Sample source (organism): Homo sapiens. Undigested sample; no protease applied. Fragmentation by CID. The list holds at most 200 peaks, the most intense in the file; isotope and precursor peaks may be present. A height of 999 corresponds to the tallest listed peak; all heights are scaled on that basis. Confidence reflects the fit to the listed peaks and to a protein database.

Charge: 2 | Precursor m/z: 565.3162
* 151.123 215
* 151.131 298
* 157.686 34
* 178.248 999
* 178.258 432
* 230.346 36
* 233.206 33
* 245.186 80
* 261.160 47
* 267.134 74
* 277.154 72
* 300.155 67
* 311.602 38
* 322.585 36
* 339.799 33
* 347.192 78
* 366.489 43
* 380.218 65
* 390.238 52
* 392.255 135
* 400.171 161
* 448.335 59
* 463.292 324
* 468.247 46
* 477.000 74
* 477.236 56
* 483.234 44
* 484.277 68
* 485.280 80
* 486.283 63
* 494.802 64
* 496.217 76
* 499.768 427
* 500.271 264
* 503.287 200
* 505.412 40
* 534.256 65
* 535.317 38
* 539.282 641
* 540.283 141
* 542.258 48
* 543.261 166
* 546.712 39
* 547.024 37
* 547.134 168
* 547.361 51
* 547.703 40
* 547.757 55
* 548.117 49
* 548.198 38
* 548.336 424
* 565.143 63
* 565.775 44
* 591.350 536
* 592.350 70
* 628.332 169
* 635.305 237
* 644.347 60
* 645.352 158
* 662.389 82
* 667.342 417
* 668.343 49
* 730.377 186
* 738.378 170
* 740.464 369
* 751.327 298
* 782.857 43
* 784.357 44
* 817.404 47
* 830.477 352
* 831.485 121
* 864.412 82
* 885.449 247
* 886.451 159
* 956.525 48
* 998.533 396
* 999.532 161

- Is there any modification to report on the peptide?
  Modifications to report: none.

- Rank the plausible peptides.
  1) ALDPAAQAFLL: 0.99

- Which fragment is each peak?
    245.186 y2 +LL
  392.255 y3 +F
  463.292 y4 +A
  591.350 y5 +Q
  662.389 y6 +A
  830.477 y8 +PA
  300.155 b3 +ALD
  468.247 b5 +PA
  539.282 b6 +A
  667.342 b7 +Q
  738.378 b8 +A
  885.449 b9 +F
  998.533 b10 +L
  540.283 b6 iso1
  592.350 y5 iso1
  668.343 b7 iso1
  831.485 y8 iso1
  886.451 b9 iso1
  999.532 b10 iso1

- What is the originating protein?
  Protein phosphatase 1 regulatory subunit 15B (PPP1R15B, Q5SWA1), residues 166 to 176.

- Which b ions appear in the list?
  b3, b5, b6, b7, b8, b9 and b10.